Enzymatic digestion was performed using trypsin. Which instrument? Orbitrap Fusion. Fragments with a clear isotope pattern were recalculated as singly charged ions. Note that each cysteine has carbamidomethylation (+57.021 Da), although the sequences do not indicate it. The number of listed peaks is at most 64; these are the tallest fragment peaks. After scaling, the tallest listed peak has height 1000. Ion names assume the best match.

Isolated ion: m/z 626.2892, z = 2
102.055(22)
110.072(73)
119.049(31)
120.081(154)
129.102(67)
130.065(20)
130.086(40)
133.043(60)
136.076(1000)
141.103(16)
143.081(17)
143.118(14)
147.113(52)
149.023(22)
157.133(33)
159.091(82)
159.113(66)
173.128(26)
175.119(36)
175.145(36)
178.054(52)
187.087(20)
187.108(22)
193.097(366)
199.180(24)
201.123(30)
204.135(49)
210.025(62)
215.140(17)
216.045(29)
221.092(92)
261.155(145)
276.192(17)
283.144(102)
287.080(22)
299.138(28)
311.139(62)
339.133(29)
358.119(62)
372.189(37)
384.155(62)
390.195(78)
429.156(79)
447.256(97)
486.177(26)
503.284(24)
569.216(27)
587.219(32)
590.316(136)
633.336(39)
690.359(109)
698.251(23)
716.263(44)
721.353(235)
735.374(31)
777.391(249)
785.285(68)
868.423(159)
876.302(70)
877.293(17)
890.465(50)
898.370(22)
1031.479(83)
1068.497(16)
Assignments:
mz,ion
147.11,y1 +K
204.14,y2 +G
261.16,y3 +G
390.20,y4 +E
503.28,y5 +I
590.32,y6 +S
721.35,y7 +M
868.42,y8 +F
1031.48,y9 +Y
221.09,b2 +GY
384.16,b3 +Y
129.10,y1-H2O
130.09,y1-NH3
187.11,y2-NH3
372.19,y4-H2O
193.10,a2
173.13,int(SI-CO)
201.12,int(SI)
283.14,int(YF-CO)
311.14,int(YF)
102.06,immonium E
120.08,immonium F
136.08,immonium Y
Suggested sequence: GYYFMSIEGGK [0.99]
Mods: none | Formula: C58H82N12O17S | Error: -0.3 ppm | Intensity explained: 62% | Cleavages seen: 9 of 10 | Stretches of unproven order: G1-Y2